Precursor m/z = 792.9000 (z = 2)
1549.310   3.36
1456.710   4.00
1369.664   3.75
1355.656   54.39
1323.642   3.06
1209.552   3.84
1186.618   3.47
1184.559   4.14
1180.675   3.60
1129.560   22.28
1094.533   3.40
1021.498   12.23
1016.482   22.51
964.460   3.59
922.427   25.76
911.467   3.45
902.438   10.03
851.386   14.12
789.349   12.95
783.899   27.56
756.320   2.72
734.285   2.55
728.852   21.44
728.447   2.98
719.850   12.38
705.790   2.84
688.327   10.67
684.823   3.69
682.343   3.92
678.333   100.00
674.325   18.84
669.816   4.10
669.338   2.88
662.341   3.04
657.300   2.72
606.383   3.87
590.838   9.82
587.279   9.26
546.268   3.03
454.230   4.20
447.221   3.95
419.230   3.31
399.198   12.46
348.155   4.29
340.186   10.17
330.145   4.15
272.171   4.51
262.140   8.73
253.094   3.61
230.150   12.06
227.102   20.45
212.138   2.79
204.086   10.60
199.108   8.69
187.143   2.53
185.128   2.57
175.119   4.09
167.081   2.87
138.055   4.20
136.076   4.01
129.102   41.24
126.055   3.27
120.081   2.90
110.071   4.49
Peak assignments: 678.333: y11^2+, 1355.656: y11, 129.102: y1-18, 783.899: parent-18^2+, 1016.482: y8, 1129.560: y9, 728.852: y12^2+, 227.102: int(PE), 674.325: y5, 789.349: y6, 399.198: y3, 719.850: b12^2+, 230.150: b2, 340.186: int(PEL), 902.438: y7, 262.140: y2, 199.108: int(TP), 110.071: imm(H), 454.230: int(PELN), 669.816: y11-17^2+, 1456.710: y12, 682.343: int(PELNLD), 253.094: int(HD), 1186.618: b10, 662.341: b11^2+, 546.268: y4, 120.081: imm(F), 669.338: y11-18^2+, 212.138: b2-18, 657.300: y5-17
Proposed peptides:
  KTPELNLDQFHDK: 90%
Mods: none | Formula: C70H109N19O23 | Error: -5.6 ppm | Intensity explained: 71% | Bonds covered: 11 of 12 | Source protein: Calnexin (CANX, P27824) | Position in protein: 170-182 | Residues whose order the peaks leave open: P3-E4

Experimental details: Biological source: Homo sapiens. Fragmentation = HCD.